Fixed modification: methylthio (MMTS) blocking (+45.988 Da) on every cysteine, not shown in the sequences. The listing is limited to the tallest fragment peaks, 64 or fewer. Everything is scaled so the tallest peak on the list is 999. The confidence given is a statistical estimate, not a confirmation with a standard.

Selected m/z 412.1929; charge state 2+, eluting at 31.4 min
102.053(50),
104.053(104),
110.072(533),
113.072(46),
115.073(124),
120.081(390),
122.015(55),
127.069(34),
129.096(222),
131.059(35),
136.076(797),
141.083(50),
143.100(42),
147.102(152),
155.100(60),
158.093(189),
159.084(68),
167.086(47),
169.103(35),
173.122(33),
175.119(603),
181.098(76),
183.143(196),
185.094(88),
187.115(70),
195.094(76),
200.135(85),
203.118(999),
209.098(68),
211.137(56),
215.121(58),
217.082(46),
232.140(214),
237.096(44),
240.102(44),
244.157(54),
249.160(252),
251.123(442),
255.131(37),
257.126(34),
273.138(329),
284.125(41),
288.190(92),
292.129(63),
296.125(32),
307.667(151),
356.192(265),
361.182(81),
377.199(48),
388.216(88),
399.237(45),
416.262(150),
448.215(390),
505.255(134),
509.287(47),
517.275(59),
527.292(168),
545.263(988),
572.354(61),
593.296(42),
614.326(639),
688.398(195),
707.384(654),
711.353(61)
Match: FMPSEGR
Est. probability: 0.98
Modifications: none
Molecular formula: C35H54N10O11S
Calculated mass: 822.3694 Da
Precursor mass error: +2.2 ppm
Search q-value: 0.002
Protein match: Alpha-actinin-4 (ACTN4, Q90734)
Residues: 365-371
Organism: Gallus gallus
Observed mass: 822.371 Da
Specificity: one end was not made by the enzyme
Peak annotations:
ion	m/z
immonium M	104.053
immonium F	120.081
y1-NH3	158.093
y1	175.119
y2	232.140
a2	251.123
y5²⁺	273.138
y3	361.182
y4	448.215
y5	545.263

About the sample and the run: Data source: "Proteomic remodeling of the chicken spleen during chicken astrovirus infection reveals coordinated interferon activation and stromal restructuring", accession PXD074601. The sample was sourced from Gallus gallus. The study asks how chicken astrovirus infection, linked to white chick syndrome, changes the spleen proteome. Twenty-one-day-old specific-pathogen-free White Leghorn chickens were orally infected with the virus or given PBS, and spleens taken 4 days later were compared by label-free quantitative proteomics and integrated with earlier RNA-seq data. Conditions of this sample: strain: specific-pathogen-free White Leghorn; material: spleen; time: 4 days post-infection. The proteins were cleaved with trypsin. Instrument for these spectra: Q Exactive.